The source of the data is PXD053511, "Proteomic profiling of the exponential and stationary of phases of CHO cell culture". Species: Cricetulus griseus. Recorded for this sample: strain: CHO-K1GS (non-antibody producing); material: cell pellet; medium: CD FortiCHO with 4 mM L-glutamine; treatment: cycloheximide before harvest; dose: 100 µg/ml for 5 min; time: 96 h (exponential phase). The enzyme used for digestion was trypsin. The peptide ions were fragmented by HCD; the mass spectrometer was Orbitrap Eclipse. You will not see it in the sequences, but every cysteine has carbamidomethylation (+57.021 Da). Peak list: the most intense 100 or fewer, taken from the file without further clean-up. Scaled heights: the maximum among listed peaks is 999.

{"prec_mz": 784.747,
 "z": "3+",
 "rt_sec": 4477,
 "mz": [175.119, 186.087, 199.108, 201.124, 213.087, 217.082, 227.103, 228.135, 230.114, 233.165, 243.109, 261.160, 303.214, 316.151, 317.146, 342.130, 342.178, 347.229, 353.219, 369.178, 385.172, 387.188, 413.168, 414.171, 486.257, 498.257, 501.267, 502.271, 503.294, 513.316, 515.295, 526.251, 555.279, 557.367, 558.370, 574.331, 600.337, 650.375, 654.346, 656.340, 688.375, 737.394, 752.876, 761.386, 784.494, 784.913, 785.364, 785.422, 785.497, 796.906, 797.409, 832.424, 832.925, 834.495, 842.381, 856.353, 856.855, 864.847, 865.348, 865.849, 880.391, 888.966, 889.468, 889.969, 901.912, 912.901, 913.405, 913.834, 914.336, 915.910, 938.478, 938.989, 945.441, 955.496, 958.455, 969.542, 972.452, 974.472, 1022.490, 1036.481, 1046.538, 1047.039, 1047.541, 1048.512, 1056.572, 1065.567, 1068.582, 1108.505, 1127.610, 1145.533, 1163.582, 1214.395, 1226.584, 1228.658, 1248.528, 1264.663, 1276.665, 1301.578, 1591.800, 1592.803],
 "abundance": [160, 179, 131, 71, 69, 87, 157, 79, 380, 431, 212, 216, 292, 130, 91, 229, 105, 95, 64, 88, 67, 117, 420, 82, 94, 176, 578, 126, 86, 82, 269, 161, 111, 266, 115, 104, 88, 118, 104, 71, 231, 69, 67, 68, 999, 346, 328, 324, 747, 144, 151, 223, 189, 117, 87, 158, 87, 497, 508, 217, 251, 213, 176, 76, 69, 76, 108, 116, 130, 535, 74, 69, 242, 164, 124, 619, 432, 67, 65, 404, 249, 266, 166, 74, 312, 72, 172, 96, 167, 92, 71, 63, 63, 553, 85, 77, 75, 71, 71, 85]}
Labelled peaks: {"501.267": "y4", "600.337": "y5", "737.394": "y6", "1065.567": "y9", "1264.663": "y11", "761.386": "y13^2", "1592.803": "y14", "796.906": "y14^2", "832.424": "y15^2", "888.966": "y16^2", "1046.538": "y19^2", "261.160": "b2", "387.188": "y3-17", "752.876": "y13-17^2", "233.165": "a2", "502.271": "y4 isotope", "797.409": "y14^2 isotope", "832.925": "y15^2 isotope", "889.468": "y16^2 isotope", "889.969": "y16^2 2nd isotope", "1047.039": "y19^2 isotope", "1047.541": "y19^2 2nd isotope"}
Best hit: FLSEVLAAQEAQSQLHVPEQK
Confidence: 0.99
Modified residues: none; Molecular formula: C104H166N28O34; Calculated monoisotopic mass: 2351.2121 Da; Share of listed intensity explained: 20%; Bonds covered: 10 of 20; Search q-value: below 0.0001; Order not fixed by the main ion series: F1-L2, S3-V5, Q9-E10, A11-Q12, S13-L15, P18-K21